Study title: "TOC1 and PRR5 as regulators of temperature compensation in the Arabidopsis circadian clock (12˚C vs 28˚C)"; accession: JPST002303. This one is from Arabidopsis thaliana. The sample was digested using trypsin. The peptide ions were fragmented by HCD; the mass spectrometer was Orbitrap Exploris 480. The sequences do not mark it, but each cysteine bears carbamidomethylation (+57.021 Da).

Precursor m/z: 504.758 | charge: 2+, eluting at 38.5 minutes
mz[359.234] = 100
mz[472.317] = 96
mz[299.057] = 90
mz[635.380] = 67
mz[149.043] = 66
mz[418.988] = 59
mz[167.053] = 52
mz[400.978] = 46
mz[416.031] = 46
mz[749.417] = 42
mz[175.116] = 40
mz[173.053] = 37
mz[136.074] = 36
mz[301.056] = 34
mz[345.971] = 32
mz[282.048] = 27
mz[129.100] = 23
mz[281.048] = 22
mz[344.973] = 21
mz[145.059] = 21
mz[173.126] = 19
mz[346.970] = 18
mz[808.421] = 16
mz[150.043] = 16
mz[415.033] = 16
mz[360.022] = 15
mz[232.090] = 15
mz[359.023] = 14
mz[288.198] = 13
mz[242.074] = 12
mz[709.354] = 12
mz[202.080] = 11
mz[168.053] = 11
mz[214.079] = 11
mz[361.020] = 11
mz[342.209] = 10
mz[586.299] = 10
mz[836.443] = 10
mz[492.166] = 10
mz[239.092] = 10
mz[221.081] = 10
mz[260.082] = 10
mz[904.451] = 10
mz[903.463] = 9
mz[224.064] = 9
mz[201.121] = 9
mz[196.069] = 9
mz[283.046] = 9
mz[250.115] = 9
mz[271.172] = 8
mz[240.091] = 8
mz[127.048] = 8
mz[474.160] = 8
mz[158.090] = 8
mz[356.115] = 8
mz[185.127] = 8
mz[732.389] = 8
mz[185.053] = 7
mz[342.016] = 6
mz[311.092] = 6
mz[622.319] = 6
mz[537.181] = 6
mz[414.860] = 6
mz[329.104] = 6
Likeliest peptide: DGSNYIALR
How sure: high
PTMs: none; Elemental formula: C43H69N13O15; Calculated mass: 1007.5036 Da; Matched intensity: 39%; Protein match: 20 kDa chaperonin, chloroplastic (CPN20, O65282); Neutral mass: 1007.501 Da
Assignments: 136.074 imm(Y), 145.059 a2, 158.090 y1-NH3, 173.053 b2, 175.116 y1, 232.090 a3, 242.074 b3-H2O, 260.082 b3, 271.172 y2-NH3, 288.198 y2, 342.209 y3-NH3, 356.115 b4-H2O, 359.234 y3, 472.317 y4, 537.181 b5, 635.380 y5, 732.389 y6-NH3, 749.417 y6, 836.443 y7